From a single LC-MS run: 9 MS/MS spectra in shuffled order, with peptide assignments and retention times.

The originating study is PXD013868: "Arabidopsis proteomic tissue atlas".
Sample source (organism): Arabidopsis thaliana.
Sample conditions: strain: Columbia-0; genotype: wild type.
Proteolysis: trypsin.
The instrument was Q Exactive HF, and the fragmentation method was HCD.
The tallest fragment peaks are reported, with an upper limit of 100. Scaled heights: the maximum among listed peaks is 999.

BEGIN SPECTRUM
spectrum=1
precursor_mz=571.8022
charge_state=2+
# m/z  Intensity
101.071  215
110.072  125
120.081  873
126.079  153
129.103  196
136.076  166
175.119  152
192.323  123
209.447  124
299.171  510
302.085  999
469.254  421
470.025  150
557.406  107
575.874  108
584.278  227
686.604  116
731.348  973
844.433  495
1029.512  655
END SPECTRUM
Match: IGQLFDFFR
Match confidence: 0.99
Other contenders: none
Explained peaks: 101.07 immonium Q | 120.08 immonium F | 175.12 y1 | 299.17 b3 | 469.25 y3 | 584.28 y4 | 731.35 y5 | 844.43 y6 | 1029.51 y8
Retention time: 110.2 min

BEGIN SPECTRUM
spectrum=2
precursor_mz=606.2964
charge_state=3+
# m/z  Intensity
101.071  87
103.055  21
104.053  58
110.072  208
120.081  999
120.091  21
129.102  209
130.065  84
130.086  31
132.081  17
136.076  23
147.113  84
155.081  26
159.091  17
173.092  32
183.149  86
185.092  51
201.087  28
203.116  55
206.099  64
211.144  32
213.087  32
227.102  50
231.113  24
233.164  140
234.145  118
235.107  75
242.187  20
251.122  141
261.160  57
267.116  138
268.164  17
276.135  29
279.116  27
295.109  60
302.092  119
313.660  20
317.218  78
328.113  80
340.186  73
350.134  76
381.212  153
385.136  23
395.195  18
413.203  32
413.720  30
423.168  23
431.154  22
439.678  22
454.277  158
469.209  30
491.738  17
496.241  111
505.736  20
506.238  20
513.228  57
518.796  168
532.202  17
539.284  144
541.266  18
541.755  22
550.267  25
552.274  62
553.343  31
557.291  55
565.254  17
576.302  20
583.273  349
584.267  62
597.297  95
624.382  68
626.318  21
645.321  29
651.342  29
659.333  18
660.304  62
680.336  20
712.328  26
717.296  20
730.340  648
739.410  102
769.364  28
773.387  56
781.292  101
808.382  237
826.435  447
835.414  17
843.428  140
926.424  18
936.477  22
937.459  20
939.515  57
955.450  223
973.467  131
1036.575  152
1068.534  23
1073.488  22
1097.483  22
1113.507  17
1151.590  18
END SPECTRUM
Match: M[Oxidation]FQGWDPLSDAVHGLK
Match confidence: 0.99
Other contenders: none
Explained peaks: 101.07 immonium Q | 104.05 immonium M | 110.07 immonium H | 120.08 immonium F | 129.10 y1-H2O | 130.09 y1-NH3 | 147.11 y1 | 159.09 immonium W | 231.11 b2-CH4SO | 242.19 y2-H2O | 267.12 a2 | 295.11 b2 | 317.22 y3 | 413.20 DPLS internal | 413.72 y8^2 | 423.17 b3 | 454.28 y4 | 518.80 y10^2 | 553.34 y5 | 576.30 y11^2 | 624.38 y6 | 717.30 b6-CH4SO | 739.41 y7 | 781.29 b6 | 826.44 y8 | 835.41 y15^2 | 939.52 y9 | 1036.58 y10 | 1151.59 y11
Looks chimeric with: EALKDPGDFLFSDFSK, 3+, precursor 605.97. Ions: 201.09 b2 | 234.15 y2 | 381.21 y3 | 496.24 y4 | 557.29 b5 | 583.27 y5 | 730.34 y6
Retention time: 97.7 min

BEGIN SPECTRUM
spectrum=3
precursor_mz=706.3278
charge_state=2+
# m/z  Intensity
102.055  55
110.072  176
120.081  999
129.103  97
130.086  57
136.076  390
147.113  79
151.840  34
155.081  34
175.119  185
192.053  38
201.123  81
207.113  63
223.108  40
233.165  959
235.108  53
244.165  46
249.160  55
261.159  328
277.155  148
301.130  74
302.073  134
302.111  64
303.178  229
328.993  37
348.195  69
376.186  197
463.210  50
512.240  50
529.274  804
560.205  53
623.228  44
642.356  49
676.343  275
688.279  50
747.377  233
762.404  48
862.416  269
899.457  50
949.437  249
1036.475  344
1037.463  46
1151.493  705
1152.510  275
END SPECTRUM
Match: FLDSSDAFPEQR
Match confidence: 0.99
Other contenders: none
Explained peaks: 102.06 immonium E | 120.08 immonium F | 175.12 y1 | 233.17 a2 | 261.16 b2 | 303.18 y2 | 348.20 a3 | 376.19 b3 | 512.24 y4-NH3 | 529.27 y4 | 676.34 y5 | 747.38 y6 | 862.42 y7 | 949.44 y8 | 1036.48 y9 | 1151.49 y10
Retention time: 64.9 min

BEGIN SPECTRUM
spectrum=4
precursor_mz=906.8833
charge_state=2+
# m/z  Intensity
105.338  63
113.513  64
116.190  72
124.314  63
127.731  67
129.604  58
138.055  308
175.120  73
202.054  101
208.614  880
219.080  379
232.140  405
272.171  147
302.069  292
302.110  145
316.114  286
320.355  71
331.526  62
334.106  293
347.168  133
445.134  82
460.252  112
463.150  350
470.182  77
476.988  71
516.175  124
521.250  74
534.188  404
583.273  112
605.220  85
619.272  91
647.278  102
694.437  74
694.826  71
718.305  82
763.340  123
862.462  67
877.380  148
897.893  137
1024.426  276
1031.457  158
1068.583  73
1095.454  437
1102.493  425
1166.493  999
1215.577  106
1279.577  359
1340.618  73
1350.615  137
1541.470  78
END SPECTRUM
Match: AM[Oxidation]DEAIAAM[Oxidation]NGMDLDGR
Match confidence: 0.99
Other contenders: none
Explained peaks: 175.12 y1 | 219.08 b2 | 232.14 y2 | 316.11 DEA internal | 334.11 b3 | 347.17 y3 | 445.13 b4-H2O | 460.25 y4 | 463.15 b4 | 516.18 b5-H2O | 534.19 b5 | 583.27 b6-CH4SO | 619.27 a6 | 647.28 b6 | 718.31 b7 | 763.34 y7 | 877.38 y8 | 1024.43 y9 | 1031.46 y10-CH4SO | 1095.45 y10 | 1102.49 y11-CH4SO | 1166.49 y11 | 1215.58 y12-CH4SO | 1279.58 y12 | 1350.62 y13
Retention time: 58.6 min

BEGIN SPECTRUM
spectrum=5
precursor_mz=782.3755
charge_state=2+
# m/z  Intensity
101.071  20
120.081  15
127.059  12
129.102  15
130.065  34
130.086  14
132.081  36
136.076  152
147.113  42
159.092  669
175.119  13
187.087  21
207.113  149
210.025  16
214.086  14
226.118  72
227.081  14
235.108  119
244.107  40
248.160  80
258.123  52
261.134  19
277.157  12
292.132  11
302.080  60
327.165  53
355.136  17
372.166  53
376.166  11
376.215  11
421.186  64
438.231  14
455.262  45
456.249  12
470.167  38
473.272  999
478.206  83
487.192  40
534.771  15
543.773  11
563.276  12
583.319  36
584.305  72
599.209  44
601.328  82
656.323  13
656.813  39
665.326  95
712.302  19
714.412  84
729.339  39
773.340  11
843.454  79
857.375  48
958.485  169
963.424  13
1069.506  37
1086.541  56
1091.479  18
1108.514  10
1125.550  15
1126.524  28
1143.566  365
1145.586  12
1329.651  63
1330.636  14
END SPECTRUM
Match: YAWGQDELQPQTK
Match confidence: 0.99
Other contenders: none
Explained peaks: 101.07 immonium Q | 129.10 y1-H2O | 130.09 y1-NH3 | 136.08 immonium Y | 147.11 y1 | 159.09 immonium W | 207.11 a2 | 226.12 QP internal | 235.11 b2 | 244.11 WG internal | 248.16 y2 | 258.12 AW internal | 327.17 PQT internal | 372.17 WGQ internal | 376.22 y3 | 421.19 b3 | 455.26 y4-H2O | 456.25 y4-NH3 | 473.27 y4 | 478.21 b4 | 487.19 WGQD internal | 534.77 y9-H2O^2 | 543.77 y9^2 | 563.28 y10-H2O^2 | 583.32 y5-H2O | 584.31 y5-NH3 | 601.33 y5 | 656.32 y11-H2O^2 | 656.81 y11-NH3^2 | 665.33 y11^2 | 714.41 y6 | 843.45 y7 | 958.49 y8 | 963.42 b8 | 1069.51 y9-NH3 | 1086.54 y9 | 1091.48 b9 | 1125.55 y10-H2O | 1126.52 y10-NH3 | 1143.57 y10 | 1329.65 y11
Retention time: 62.5 min

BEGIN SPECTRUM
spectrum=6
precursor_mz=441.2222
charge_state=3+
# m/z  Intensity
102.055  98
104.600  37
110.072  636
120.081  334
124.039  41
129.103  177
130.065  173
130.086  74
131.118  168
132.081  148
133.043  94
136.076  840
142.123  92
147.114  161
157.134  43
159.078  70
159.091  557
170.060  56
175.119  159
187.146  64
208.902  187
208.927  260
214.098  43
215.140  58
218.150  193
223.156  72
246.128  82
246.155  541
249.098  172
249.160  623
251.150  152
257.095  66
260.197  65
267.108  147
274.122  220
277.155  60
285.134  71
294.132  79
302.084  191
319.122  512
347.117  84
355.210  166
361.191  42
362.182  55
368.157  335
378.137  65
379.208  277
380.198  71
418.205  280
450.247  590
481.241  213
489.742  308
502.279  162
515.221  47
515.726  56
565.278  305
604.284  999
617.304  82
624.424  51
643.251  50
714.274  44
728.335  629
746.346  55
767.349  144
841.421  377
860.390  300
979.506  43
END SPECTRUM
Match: LTEHLYDAGFR
Match confidence: 0.99
Other contenders: none
Explained peaks: 102.06 immonium E | 110.07 immonium H | 120.08 immonium F | 136.08 immonium Y | 175.12 y1 | 187.15 a2 | 215.14 b2 | 362.18 y3-NH3 | 368.16 TEH internal | 379.21 y3 | 450.25 y4 | 481.24 b4 | 489.74 y8^2 | 565.28 y5 | 728.34 y6 | 841.42 y7
Looks chimeric with: IC[Carbamidomethyl]WNEDFHAK, 3+, precursor 440.53. Ions: 147.11 y1 | 218.15 y2 | 274.12 b2 | 355.21 y3 | 502.28 y4 | 617.30 y5 | 746.35 y6 | 860.39 y7
Retention time: 58.6 min

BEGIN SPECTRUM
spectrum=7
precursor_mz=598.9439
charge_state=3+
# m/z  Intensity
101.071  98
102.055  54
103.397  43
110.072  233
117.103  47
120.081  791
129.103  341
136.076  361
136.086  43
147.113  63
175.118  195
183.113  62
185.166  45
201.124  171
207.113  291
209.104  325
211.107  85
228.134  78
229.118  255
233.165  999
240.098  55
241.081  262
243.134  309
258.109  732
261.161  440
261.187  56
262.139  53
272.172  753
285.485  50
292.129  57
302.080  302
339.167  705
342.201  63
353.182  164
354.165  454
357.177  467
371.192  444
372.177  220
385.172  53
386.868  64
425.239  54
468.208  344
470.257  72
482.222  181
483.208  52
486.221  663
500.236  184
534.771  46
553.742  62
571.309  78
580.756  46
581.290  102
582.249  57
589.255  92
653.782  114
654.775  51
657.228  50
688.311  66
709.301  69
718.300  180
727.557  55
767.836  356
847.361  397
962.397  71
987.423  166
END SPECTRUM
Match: FLVESEKDPENMNDK
Match confidence: 0.99
Other contenders: none
Explained peaks: 102.06 immonium E | 120.08 immonium F | 129.10 y1-H2O | 147.11 y1 | 233.17 a2 | 261.16 b2 | 262.14 y2 | 342.20 LVE internal | 653.78 y11^2 | 709.30 y12-H2O^2 | 718.30 y12^2 | 767.84 y13^2 | 847.36 y7 | 962.40 y8
Retention time: 49.6 min

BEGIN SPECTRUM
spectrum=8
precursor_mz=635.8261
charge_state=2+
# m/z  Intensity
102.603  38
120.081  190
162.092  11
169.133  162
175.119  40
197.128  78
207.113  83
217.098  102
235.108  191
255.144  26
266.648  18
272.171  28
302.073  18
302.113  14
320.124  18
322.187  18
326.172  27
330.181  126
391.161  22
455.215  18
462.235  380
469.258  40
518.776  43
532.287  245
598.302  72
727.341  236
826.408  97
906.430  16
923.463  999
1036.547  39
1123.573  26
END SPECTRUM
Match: FSIPVEEFFR
Match confidence: 0.99
Other contenders: none
Explained peaks: 120.08 immonium F | 169.13 PV-CO internal | 175.12 y1 | 197.13 PV internal | 207.11 a2 | 217.10 b2-H2O | 235.11 b2 | 322.19 y2 | 326.17 PVE internal | 330.18 b3-H2O | 455.22 PVEE internal | 462.24 y7^2 | 469.26 y3 | 518.78 y8^2 | 598.30 y4 | 727.34 y5 | 826.41 y6 | 906.43 y7-NH3 | 923.46 y7 | 1036.55 y8 | 1123.57 y9
Retention time: 110.2 min

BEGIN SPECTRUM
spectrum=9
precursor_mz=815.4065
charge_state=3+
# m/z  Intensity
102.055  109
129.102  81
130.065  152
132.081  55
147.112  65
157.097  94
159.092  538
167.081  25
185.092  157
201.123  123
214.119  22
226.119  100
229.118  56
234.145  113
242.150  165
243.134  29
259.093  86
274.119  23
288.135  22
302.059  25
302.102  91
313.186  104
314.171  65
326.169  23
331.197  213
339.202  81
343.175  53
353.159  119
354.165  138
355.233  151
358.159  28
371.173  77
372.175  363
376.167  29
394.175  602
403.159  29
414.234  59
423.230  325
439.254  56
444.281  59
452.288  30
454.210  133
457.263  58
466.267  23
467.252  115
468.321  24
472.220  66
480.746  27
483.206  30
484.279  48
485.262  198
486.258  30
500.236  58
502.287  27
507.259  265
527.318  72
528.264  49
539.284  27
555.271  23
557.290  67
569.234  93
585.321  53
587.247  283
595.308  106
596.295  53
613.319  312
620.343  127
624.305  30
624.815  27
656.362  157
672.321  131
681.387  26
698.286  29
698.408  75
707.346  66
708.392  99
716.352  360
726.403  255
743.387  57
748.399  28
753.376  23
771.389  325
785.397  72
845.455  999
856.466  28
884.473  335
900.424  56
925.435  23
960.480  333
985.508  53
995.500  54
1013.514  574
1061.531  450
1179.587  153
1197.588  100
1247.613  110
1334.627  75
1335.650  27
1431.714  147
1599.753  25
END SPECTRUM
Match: DLEKADVIEPSWTDPQLIC[Carbamidomethyl]SK
Match confidence: 0.99
Other contenders: none
Explained peaks: 102.06 immonium E | 129.10 y1-H2O | 147.11 y1 | 157.10 PS-CO internal | 159.09 immonium W | 167.08 PS-H2O internal | 185.09 PS internal | 201.12 a2 | 226.12 PQ internal | 229.12 b2 | 234.15 y2 | 242.15 QL internal | 243.13 LE internal | 274.12 SW internal | 288.14 WT internal | 339.20 PQL internal | 353.16 PSW-H2O internal | 355.23 QLI internal | 358.16 b3 | 371.17 PSW internal | 376.17 y3-H2O | 394.18 y3 | 403.16 WTD internal | 414.23 KADV internal | 423.23 y7^2 | 439.25 VIEP internal | 452.29 PQLI internal | 472.22 PSWT internal | 480.75 y8^2 | 486.26 b4 | 507.26 y4 | 539.28 b5-H2O | 557.29 b5 | 587.25 PSWTD internal | 620.34 y5 | 624.31 y10^2 | 672.32 b6 | 707.35 y12-H2O^2 | 716.35 y12^2 | 748.40 y6 | 753.38 b7-H2O | 771.39 b7 | 845.46 y7 | 884.47 b8 | 960.48 y8 | 995.50 b9-H2O | 1013.51 b9 | 1061.53 y9 | 1179.59 b11-H2O | 1197.59 b11 | 1247.61 y10 | 1334.63 y11 | 1599.75 b14
Retention time: 87.1 min